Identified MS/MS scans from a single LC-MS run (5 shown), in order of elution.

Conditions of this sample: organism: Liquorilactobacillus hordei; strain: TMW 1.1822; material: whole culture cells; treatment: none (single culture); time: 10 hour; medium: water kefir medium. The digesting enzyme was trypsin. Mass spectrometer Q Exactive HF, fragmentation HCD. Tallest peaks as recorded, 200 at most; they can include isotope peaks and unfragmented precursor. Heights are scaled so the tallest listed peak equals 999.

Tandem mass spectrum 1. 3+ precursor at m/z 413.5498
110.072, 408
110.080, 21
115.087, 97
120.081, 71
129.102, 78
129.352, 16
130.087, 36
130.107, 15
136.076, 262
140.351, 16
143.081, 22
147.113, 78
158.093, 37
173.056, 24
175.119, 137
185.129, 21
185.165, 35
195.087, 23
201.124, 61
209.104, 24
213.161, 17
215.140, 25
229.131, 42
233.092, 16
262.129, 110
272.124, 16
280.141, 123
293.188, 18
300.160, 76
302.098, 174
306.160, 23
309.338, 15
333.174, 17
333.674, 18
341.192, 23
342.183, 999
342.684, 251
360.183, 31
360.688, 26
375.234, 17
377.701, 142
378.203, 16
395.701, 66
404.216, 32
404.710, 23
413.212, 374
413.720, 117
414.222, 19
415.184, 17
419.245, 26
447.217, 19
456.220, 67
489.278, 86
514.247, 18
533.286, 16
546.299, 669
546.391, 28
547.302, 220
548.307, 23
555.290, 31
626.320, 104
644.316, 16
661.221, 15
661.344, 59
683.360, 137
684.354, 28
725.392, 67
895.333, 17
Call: VGDEIVAVN[Deamidated]GHK - very likely
Precursor neutral mass: 1237.628 Da
Assignments:
- 110.07: immonium H
- 129.10: a2
- 130.09: y1-NH3
- 130.11: a2 isotope
- 147.11: y1
- 272.12: b3
- 341.19: y3
- 456.22: y4
- 514.25: b5
- 555.29: y5
- 626.32: y6
- 684.35: b7
- 725.39: y7

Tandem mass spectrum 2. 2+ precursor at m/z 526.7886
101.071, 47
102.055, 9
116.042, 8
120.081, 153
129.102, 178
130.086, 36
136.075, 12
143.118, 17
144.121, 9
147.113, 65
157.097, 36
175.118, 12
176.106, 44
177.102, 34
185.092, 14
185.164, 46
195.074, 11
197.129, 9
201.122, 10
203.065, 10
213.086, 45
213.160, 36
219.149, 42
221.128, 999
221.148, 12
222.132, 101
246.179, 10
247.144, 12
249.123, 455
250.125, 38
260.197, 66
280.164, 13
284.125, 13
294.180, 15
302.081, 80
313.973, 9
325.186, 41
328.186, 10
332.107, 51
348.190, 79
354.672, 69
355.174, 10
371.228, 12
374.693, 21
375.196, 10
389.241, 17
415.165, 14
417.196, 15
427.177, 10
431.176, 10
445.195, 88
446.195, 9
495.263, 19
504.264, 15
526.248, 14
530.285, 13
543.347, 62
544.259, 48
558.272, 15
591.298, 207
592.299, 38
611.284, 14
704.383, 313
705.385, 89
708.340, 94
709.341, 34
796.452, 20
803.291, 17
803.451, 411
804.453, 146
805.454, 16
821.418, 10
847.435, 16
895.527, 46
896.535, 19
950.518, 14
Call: TFVLSDEIK as its M+1 isotope - near certain
Precursor neutral mass: 1051.563 Da (M+1 peak)
Assignments:
- 102.06: immonium E
- 120.08: immonium F
- 129.10: y1-H2O
- 130.09: y1-NH3
- 147.11: y1
- 185.16: internal VL-CO
- 201.12: internal LS
- 203.07: internal SD
- 213.16: internal VL
- 219.15: internal FV-CO
- 221.13: a2
- 222.13: a2 isotope
- 247.14: internal FV
- 249.12: b2
- 250.13: b2 isotope
- 260.20: y2
- 332.11: internal SDE
- 348.19: b3
- 371.23: y3-H2O
- 389.24: y3
- 445.20: internal LSDE
- 446.20: internal LSDE isotope
- 504.26: y4
- 591.30: y5
- 592.30: y5 isotope
- 704.38: y6
- 705.39: y6 isotope
- 803.45: y7
- 804.45: y7 isotope
- 805.45: y7 2nd isotope
- 950.52: y8

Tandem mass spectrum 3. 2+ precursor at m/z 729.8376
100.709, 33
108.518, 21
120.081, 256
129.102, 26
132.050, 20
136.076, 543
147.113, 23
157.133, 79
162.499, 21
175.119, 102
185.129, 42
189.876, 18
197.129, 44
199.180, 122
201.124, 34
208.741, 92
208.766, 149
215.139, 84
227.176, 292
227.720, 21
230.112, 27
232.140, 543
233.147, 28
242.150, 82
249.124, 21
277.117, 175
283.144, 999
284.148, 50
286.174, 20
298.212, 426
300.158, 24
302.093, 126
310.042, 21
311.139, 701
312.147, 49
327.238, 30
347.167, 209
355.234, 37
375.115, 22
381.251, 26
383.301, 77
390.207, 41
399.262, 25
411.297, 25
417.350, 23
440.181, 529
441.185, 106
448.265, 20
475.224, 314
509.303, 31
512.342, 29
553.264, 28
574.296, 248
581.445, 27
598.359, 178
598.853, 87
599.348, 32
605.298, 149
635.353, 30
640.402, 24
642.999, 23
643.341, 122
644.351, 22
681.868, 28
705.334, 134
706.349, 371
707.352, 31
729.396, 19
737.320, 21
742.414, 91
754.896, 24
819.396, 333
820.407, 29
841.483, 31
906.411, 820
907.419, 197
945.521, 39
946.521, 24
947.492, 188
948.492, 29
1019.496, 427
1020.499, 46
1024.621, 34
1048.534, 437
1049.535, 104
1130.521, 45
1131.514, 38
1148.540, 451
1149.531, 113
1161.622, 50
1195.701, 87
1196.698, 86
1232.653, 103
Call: YFEISNMVQN[Deamidated]GR - near certain
Precursor neutral mass: 1457.661 Da
Assignments:
- 120.08: immonium F
- 136.08: immonium Y
- 175.12: y1
- 201.12: internal IS
- 232.14: y2
- 249.12: internal FE-CO
- 277.12: internal FE
- 283.14: a2
- 284.15: a2 isotope
- 311.14: b2
- 347.17: y3
- 440.18: b3
- 441.19: b3 isotope
- 475.22: y4
- 553.26: b4
- 574.30: y5
- 705.33: y6
- 737.32: b6-NH3
- 906.41: y8
- 907.42: y8 isotope
- 1019.50: y9
- 1020.50: y9 isotope
- 1130.52: y10-H2O
- 1148.54: y10

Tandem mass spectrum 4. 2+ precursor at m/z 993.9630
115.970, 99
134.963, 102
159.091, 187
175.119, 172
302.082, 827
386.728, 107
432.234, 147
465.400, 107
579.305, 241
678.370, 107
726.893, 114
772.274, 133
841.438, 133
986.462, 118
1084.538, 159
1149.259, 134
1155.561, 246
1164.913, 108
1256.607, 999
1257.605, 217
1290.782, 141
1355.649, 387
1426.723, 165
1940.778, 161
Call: WSNGDAVTAQDYVFAWR as its M+1 isotope - very likely
Precursor neutral mass: 1985.911 Da (M+1 peak)
Assignments:
- 159.09: immonium W
- 175.12: y1
- 432.23: y3
- 579.31: y4
- 678.37: y5
- 841.44: y6
- 1084.54: y8
- 1155.56: y9
- 1256.61: y10
- 1257.61: y10 isotope
- 1355.65: y11
- 1426.72: y12

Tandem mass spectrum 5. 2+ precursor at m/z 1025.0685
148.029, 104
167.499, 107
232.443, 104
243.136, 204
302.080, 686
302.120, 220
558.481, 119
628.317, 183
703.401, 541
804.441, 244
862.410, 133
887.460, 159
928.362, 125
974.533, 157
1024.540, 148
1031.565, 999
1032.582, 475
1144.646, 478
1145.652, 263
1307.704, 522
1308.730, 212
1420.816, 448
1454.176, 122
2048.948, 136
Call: IELNSALYLGGLTPSTASLK as its M+1 isotope - very likely
Precursor neutral mass: 2048.122 Da (M+1 peak)
Assignments:
- 243.14: b2
- 628.32: b6
- 703.40: y7
- 804.44: y8
- 887.46: b8-NH3
- 974.53: y10
- 1031.57: y11
- 1144.65: y12
- 1145.65: y12 isotope
- 1307.70: y13
- 1420.82: y14